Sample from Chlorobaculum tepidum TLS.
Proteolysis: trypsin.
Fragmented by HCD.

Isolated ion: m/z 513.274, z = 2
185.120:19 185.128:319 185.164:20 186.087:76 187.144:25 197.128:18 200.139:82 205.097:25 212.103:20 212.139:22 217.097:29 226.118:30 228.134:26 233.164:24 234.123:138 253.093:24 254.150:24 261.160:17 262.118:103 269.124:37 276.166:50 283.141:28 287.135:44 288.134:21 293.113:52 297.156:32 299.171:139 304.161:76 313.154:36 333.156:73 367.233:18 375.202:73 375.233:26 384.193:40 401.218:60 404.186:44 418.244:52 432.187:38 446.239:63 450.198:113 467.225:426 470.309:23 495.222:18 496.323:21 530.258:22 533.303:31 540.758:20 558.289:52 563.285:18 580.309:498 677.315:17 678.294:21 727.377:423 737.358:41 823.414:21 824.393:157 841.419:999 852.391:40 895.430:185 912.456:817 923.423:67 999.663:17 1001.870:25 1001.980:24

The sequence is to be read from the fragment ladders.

The 2+ precursor at m/z 513.274 corresponds to a neutral mass of 1024.533 Da.

The y-ion series, read from the C-terminus, with a start of 19.018 (water plus a proton):
y2 304.161: +285.143 = possibly E + R, or V + W (order not shown)
y3 467.225: +163.064 = Y
y4 580.309: +113.084 = L/I
y5 727.377: +147.068 = F
y6 841.419: +114.042 = N
y7 912.456: +71.037 = A
Delta (MH+ - last y): 113.08 = L/I

Reading from the N-terminal end, the b series starts at a proton (1.007):
b2 185.128: +184.121 = possibly A + L/I (order not shown)
b3 299.171: +114.043 = N
b4 446.239: +147.068 = F

These singly charged ions give only part of the sequence: LANFLY{285.143}. L is written for L/I.

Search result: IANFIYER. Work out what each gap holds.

285.143 Da is ER, whose residues add up to 285.144.
Whole peptide: calculated 1024.534 Da, measured 1024.533.

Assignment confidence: confident
Identified fragments: 185.128 b2, 186.087 AN internal, 233.164 FI-CO internal, 234.123 NF-CO internal, 261.160 FI internal, 262.118 NF internal, 287.135 y2-NH3, 293.113 YE internal, 299.171 b3, 304.161 y2, 333.156 ANF internal, 375.202 NFI internal, 418.244 a4, 446.239 b4, 450.198 y3-NH3, 467.225 y3, 563.285 y4-NH3, 580.309 y4, 727.377 y5, 823.414 y6-H2O, 824.393 y6-NH3, 841.419 y6, 895.430 y7-NH3, 912.456 y7